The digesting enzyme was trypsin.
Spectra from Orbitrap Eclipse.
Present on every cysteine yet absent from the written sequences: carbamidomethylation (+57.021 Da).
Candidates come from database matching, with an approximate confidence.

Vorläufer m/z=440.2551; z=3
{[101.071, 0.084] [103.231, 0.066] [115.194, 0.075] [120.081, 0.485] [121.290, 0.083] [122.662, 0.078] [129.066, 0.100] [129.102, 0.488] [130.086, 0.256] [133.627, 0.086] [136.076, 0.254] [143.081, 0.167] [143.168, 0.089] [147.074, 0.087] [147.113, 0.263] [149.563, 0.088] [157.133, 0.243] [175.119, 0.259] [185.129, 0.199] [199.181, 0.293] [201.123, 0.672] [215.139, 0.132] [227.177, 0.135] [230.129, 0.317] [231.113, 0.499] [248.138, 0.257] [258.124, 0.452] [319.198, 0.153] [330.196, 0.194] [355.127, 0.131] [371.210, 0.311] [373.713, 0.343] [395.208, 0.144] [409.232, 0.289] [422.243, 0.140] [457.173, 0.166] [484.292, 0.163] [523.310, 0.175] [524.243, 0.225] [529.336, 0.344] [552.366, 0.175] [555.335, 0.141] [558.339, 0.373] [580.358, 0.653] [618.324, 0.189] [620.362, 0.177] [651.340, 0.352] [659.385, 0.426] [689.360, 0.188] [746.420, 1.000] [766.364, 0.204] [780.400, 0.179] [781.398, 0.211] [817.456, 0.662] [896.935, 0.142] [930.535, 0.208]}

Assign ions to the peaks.
a_1 = 101.071 | imm. F = 120.081 | y_1-18 = 129.102 | y_1-17 = 130.086 | y_1 = 147.113 | internal LA-28 = 157.133 | internal LA = 185.129 | internal IL-28 = 199.181 | internal IL = 227.177 | a_2 = 248.138 | b_2-18 = 258.124 | y_6^2+ = 330.196 | b_3-18 = 371.210 | y_7^2+ = 373.713 | y_8^2+ = 409.232 | b_4-18 = 484.292 | b_5-18 = 555.335 | y_5 = 558.339 | y_6 = 659.385 | y_7 = 746.420 | y_8 = 817.456 | y_9 = 930.535

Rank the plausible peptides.
QFILASTARPSK (prob. 99%)

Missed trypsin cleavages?
Missed sites: 0.

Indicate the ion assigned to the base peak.
The ion observed at m/z 746.420 is y_7. It represents the last 7 residues (STARPSK), charge 1+.

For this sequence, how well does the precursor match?
Calculated m/z 440.2541 implies an error of +2.3 ppm.

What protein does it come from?
Uncharacterized protein (TGME49_239400, A0A125YXW8), residues 510 to 521.